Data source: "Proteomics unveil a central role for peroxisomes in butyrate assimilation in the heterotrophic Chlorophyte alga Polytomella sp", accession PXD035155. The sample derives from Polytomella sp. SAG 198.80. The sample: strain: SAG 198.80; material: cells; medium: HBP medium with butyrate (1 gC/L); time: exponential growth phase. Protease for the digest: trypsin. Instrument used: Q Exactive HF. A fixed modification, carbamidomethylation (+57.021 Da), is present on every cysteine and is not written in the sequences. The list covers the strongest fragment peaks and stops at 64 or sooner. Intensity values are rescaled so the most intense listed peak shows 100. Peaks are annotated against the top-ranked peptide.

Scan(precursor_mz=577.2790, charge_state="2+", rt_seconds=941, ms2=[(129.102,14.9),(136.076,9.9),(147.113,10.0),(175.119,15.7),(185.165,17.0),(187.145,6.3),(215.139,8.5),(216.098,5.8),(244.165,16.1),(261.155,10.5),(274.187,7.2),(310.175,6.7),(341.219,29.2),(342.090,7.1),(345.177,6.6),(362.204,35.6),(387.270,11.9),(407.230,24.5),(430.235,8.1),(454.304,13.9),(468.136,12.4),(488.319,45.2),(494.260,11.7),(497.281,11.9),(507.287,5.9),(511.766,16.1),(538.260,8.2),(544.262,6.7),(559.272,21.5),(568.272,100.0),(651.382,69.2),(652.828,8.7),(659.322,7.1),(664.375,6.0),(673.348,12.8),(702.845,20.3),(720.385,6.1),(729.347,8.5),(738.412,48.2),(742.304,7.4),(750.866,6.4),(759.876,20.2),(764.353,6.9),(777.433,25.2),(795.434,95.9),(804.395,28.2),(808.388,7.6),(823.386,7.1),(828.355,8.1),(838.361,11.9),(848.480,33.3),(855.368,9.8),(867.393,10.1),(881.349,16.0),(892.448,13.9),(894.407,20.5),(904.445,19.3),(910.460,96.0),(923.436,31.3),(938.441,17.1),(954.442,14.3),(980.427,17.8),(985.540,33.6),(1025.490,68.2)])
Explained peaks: 175.12 = y1 +R, 274.19 = y2 +V, 387.27 = y3 +L, 488.32 = y4 +T, 651.38 = y5 +Y, 738.41 = y6 +S, 795.43 = y7 +G, 910.46 = y8 +D, 1025.49 = y9 +D, 777.43 = y7-H2O, 892.45 = y8-H2O, 342.09 = b3-NH3, 216.10 = a2, 568.27 = parent-H2O(2+), 187.15 = int TL-CO, 215.14 = int TL, 136.08 = Y immonium
Best hit: QDDGSYTLVR, very strong, 99%
PTMs: none
Molecular formula: C48H76N14O19
Calculated mass: 1152.5411 Da
Precursor error: +2.0 ppm
Explained intensity: 48%
Residues whose order the peaks leave open: none